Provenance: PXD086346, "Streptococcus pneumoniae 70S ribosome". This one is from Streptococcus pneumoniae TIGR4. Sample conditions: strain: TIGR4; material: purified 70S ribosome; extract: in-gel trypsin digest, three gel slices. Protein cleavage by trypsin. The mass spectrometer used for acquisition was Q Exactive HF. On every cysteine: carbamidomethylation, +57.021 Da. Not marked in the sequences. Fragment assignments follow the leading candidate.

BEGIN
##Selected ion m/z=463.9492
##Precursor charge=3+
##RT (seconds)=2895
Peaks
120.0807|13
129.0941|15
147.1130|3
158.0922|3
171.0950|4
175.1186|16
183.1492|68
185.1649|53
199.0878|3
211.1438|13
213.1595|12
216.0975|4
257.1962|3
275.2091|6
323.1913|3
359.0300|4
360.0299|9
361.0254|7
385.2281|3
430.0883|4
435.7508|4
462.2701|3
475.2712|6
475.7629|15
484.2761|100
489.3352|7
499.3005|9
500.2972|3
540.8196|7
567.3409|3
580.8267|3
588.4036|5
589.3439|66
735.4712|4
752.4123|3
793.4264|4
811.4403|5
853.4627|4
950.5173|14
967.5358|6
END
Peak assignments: 158.0922 [y1-NH3], 175.1186 [y1], 183.1492 [int. IP-CO], 185.1649 [a2], 211.1438 [int. IP], 213.1595 [b2], 216.0975 [int. TN], 385.2281 [y6^2], 435.7508 [y7^2], 475.2712 [y8-H2O^2], 475.7629 [y8-NH3^2], 484.2761 [y8^2], 499.3005 [y4], 540.8196 [y9^2], 580.8267 [y10-NH3^2], 589.3439 [y10^2], 752.4123 [y6-NH3], 853.4627 [y7-NH3], 950.5173 [y8-NH3], 967.5358 [y8]
Sequence: VIPIPTNRPVQR
How sure: confident, 99%
Next best: n/a
Mods: none; Chemical formula: C62H108N20O16; Explained intensity: 80%; Bonds covered: 7 of 11; Protein: Protein translocase subunit SecA 1 (secA1, Q97PD6); Protein's organism: Streptococcus pneumoniae; Order taken from the database: V1-I2, N7-R8, P9-Q11